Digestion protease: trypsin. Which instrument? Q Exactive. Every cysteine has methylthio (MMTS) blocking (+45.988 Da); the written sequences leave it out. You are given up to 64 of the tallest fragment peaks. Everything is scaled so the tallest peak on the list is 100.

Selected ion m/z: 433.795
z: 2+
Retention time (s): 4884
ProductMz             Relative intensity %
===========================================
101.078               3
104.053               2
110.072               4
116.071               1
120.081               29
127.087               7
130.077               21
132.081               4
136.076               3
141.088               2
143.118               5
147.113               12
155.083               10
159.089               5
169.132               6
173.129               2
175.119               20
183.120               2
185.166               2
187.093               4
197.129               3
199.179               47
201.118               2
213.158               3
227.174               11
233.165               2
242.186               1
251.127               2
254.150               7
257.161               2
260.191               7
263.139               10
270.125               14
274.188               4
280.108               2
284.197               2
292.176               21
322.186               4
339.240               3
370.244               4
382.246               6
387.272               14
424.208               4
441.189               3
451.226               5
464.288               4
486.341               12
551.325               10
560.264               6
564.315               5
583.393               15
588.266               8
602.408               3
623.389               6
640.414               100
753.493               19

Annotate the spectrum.
y1 +R (175.12); y2 +V (274.19); y3 +L (387.27); y4 +V (486.34); y5 +P (583.39); y6 +G (640.41); y7 +L (753.49); b2 +LL (227.17); b3 +G (284.20); y2-NH3 (257.16); y3-NH3 (370.24); y6-NH3 (623.39); a2 (199.18); GP-CO internal (127.09); GP internal (155.08); PV-CO internal (169.13); VL-CO internal (185.17); PV internal (197.13); VL internal (213.16); GPV internal (254.15)

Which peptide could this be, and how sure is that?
{"LLGPVLVR": "very high"}

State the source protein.
Prefoldin subunit 6 (PFDN6, A0A8V0X6F4), residues 95 to 102.

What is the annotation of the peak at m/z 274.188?
For m/z 274.188, the assignment is y2: the last 2 residues (VR), charge 1+.

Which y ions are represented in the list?
y1, y2, y3, y4, y5, y6 and y7.